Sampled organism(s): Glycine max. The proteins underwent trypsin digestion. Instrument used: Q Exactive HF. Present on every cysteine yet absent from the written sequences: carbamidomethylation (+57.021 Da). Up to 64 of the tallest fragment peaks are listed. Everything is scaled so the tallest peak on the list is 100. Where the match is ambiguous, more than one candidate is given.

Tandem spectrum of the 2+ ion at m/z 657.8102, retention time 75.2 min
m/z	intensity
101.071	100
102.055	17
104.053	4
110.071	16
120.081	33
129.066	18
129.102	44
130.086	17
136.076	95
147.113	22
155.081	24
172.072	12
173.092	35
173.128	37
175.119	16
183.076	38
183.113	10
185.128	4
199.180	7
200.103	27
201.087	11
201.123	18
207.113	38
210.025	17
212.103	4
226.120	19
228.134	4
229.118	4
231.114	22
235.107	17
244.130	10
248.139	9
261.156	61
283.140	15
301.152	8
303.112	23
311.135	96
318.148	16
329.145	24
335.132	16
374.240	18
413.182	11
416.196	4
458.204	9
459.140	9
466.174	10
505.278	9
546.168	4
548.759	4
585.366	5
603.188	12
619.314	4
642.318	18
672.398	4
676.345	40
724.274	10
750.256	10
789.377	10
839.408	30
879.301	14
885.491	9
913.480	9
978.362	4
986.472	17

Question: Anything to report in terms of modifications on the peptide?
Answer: None.

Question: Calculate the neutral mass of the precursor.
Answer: Taking the proton mass 1.00728 off the m/z and then multiplying by 2 gives 1313.606 Da.

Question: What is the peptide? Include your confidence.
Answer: EAQFYGNMINK 99%

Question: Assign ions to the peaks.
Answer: 101.071 immonium Q, 102.055 a1+, 104.053 immonium M, 120.081 immonium F, 129.102 y1-H2O+, 130.086 y1-NH3+, 136.076 immonium Y, 147.113 y1+, 172.072 internal GN, 173.092 a2+, 183.076 b2-H2O+, 200.103 internal AQ, 201.087 b2+, 228.134 internal IN, 244.130 y2-NH3+, 261.156 y2+, 301.152 a3+, 303.112 internal GNM, 311.135 b3-H2O+, 329.145 b3+, 335.132 internal YGN, 374.240 y3+, 416.196 internal GNMI, 458.204 b4-H2O+, 466.174 internal YGNM, 505.278 y4+, 676.345 y6+, 839.408 y7+, 986.472 y8+

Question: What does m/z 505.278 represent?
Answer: m/z 505.278 is identified as y4+, representing the last 4 residues (MINK), charge 1+.

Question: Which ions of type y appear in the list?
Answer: y1, y2, y3, y4, y6, y7 and y8.